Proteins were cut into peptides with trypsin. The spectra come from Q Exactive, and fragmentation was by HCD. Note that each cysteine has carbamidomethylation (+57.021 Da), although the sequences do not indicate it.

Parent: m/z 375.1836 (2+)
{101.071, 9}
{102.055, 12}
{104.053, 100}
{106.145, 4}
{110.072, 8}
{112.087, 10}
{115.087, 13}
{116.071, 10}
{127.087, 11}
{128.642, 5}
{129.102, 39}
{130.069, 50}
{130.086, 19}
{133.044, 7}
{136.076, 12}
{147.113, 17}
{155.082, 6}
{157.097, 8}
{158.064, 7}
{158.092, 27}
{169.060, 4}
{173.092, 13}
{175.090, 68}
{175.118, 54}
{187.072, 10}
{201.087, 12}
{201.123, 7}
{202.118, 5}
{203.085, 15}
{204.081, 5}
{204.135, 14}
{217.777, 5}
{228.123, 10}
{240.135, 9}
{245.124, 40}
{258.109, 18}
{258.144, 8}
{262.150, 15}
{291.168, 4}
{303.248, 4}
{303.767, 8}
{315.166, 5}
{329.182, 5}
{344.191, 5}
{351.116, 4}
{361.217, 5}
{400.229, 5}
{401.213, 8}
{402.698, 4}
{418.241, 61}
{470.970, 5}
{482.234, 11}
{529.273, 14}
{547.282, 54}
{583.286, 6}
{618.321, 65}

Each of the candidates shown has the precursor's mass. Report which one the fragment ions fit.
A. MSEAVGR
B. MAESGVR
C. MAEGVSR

C, MAEGVSR. How many b and y ions match? 2 for A, 5 for B and 7 for C.

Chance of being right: 99%
Fragment ions:
  104.053 imm(M)
  175.090 a2
  618.321 y6
  418.241 y4
  547.282 y5
  175.118 y1
  245.124 y2-NH3
  129.102 int. GV-CO
  158.092 y1-NH3
  258.109 int. AEG
  262.150 y2
  203.085 b2
  529.273 y5-H2O
  173.092 int. AE-CO
  201.087 int. AE
  102.055 imm(E)
  187.072 int. EG
  112.087 imm(R-NH3)
  157.097 int. GV
  401.213 y4-NH3
  400.229 y4-H2O
  361.217 y3
  344.191 y3-NH3
  169.060 int. EG-H2O